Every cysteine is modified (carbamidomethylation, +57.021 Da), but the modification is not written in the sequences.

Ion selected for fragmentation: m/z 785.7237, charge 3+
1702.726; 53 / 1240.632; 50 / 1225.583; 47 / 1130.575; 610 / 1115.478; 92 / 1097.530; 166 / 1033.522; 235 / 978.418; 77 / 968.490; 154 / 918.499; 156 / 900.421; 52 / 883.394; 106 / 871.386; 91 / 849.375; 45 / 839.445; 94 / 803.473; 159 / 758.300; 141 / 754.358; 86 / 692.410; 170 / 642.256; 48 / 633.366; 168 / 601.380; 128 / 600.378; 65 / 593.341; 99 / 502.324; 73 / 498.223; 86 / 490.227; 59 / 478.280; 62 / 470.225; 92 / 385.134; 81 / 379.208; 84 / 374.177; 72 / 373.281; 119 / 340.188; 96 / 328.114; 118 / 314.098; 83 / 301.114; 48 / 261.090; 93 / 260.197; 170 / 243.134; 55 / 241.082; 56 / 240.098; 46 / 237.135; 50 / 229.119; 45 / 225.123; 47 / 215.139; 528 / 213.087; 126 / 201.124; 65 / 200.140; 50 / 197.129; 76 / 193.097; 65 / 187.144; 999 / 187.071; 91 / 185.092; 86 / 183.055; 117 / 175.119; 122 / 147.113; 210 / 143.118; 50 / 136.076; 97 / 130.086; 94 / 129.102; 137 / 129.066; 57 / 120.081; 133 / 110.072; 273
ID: TLLQHVM(+15.99)EEQPDDGIMEILK (confidence 99%)
Elemental formula: C101H167N25O35S2; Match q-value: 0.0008; Observed mass: 2354.149 Da; Order not fixed by the main ion series: T1-L2, L3-H5, G14-I15
Marked peaks: {"110.072": "imm H", "129.102": "y1-H2O", "130.086": "y1-NH3", "147.113": "y1", "185.092": "internal-PD-CO", "187.144": "y3++", "197.129": "b2-H2O", "213.087": "internal-PD", "215.139": "b2", "225.123": "internal-EI-H2O", "237.135": "internal-HV", "243.134": "internal-EI", "260.197": "y2", "261.090": "internal-ME", "328.114": "internal-PDD", "373.281": "y3", "374.177": "internal-IME", "379.208": "internal-LQH", "385.134": "internal-PDDG", "478.280": "internal-LQHV", "498.223": "internal-PDDGI", "502.324": "y4", "593.341": "b5", "633.366": "y5", "692.410": "b6", "803.473": "y7", "839.445": "b7", "918.499": "y8", "968.490": "b8", "1033.522": "y9", "1097.530": "b9", "1130.575": "y10", "1225.583": "b10", "1240.632": "y11-H2O"}

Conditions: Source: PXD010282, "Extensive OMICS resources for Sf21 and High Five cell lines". Species in the dataset: Spodoptera frugiperda and Trichoplusia ni. Sample details: strain: Sf21; material: cells; extract: tryptic peptides, high pH reversed-phase prefractionated; method: MaxQuant Andromeda peak list, HCD FTMS. Enzyme used for proteolysis: trypsin. Processing: isotope clusters collapsed and converted to charge 1; other peaks left as measured.